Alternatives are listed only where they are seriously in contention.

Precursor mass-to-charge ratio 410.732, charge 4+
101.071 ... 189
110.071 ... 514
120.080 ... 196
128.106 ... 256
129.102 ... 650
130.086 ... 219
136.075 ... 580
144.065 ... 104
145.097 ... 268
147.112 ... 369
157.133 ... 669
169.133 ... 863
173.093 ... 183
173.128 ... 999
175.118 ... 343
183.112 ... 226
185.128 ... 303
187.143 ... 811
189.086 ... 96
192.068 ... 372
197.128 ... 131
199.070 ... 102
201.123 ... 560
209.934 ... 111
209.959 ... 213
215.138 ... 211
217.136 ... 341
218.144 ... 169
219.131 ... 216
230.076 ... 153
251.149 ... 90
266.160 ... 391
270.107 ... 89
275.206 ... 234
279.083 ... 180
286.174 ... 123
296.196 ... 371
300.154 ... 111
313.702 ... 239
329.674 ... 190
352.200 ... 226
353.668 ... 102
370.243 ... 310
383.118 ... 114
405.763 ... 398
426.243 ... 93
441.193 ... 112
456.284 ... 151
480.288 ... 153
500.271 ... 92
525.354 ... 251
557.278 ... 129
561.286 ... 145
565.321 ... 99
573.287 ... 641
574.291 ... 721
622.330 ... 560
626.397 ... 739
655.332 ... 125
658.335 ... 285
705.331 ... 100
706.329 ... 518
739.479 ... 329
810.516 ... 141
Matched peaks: {"y1": 147.11, "y2": 275.21, "y4": 525.35, "y5": 626.40, "y5^2+": 313.70, "y6": 739.48, "y6^2+": 370.24, "y7": 810.52, "y7^2+": 405.76, "y8^2+": 456.28, "b2": 201.12, "b5": 500.27, "y1-H2O": 129.10, "y1-NH3": 130.09, "y12-NH3^2+": 655.33, "b2-H2O": 183.11, "b3-H2O": 296.20, "a2": 173.13, "internal TIA": 286.17, "internal IAD": 300.15, "internal TLHK": 480.29, "imm. H": 110.07}
Proposed sequence: VTIADNDTALTLHKK
Probability correct: 99%
Modifications: none; Theoretical neutral mass: 1638.8941 Da; Matched intensity: 39%; Bonds covered: 9 of 14; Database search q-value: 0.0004; Observed mass: 1638.899 Da; Order not fixed by the main ion series: V1-T2, I3-D5, N6-D7, L12-H13

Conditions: Digested with trypsin. The instrument used was Q Exactive HF.